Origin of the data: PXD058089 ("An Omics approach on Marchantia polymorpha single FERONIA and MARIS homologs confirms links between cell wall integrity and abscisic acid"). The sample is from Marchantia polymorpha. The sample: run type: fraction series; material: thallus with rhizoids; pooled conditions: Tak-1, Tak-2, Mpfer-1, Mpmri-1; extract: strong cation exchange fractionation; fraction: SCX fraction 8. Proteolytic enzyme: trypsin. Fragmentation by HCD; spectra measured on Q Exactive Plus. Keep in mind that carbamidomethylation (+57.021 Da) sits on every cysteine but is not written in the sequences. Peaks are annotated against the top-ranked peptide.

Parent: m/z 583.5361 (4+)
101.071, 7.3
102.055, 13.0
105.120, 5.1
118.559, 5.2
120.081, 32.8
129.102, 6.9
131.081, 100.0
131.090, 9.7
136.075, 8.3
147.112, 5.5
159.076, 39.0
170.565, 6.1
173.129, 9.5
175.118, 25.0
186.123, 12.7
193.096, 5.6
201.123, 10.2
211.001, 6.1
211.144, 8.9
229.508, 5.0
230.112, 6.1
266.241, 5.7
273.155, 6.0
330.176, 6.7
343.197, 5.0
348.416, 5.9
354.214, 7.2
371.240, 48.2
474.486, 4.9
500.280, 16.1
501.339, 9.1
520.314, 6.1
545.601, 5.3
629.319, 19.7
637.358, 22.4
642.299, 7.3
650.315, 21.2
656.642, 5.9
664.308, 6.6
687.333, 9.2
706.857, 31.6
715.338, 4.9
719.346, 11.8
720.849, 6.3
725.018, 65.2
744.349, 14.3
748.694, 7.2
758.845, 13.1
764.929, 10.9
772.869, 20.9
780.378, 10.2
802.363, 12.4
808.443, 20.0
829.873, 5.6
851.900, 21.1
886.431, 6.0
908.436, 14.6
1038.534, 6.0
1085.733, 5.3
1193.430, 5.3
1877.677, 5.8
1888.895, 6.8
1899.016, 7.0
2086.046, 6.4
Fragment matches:
175.118 → y1
371.240 → y3
186.123 → y3++
500.280 → y4
758.845 → y12++
802.363 → y13++
851.900 → y14++
908.436 → y15++
159.076 → b2
629.319 → b8
354.214 → y3-NH3
131.081 → a2
211.144 → internal-PL
102.055 → immonium E
120.081 → immonium F
136.075 → immonium Y
What it could be:
- SAGGSGVLVSPLTYIFDEEPVR with a calcium ion in place of two protons (+37.947 Da) (unlocalised) [0.40]